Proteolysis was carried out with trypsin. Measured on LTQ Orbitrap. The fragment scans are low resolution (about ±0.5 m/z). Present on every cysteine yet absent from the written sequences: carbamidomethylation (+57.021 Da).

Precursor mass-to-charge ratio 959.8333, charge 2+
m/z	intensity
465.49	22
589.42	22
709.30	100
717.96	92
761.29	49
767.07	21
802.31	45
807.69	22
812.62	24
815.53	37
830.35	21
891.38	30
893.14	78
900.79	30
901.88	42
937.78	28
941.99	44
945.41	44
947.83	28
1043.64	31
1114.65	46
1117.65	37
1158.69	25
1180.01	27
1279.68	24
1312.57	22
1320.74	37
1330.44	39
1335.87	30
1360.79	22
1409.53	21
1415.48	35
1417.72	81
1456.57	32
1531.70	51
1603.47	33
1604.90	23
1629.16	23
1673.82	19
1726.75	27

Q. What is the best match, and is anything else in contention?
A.
#1 EWADSDGDDS(ph)DEEAAAR, secure

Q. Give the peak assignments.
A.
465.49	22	?
589.42	22	b5
709.30	100	y13 2+
717.96	92	y14-H3PO4 2+
761.29	49	b7 or y7
767.07	21	y14 2+
802.31	45	y15 2+
807.69	22	?
812.62	24	?
815.53	37	?
830.35	21	y8-H3PO4
891.38	30	?
893.14	78	?
900.79	30	?
901.88	42	?
937.78	28	?
941.99	44	?
945.41	44	y9-H3PO4
947.83	28	?
1043.64	31	y9
1114.65	46	?
1117.65	37	y11-H3PO4
1158.69	25	?
1180.01	27	?
1279.68	24	?
1312.57	22	y12-H2O
1320.74	37	?
1330.44	39	y12
1335.87	30	?
1360.79	22	?
1409.53	21	?
1415.48	35	?
1417.72	81	y13
1456.57	32	?
1531.70	51	b13
1603.47	33	y15
1604.90	23	?
1629.16	23	?
1673.82	19	?
1726.75	27	b16-H2O

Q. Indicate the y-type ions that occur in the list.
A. y9, y12, y13, y14 and y15.

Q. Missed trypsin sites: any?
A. None.

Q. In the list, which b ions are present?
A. b5 and b13.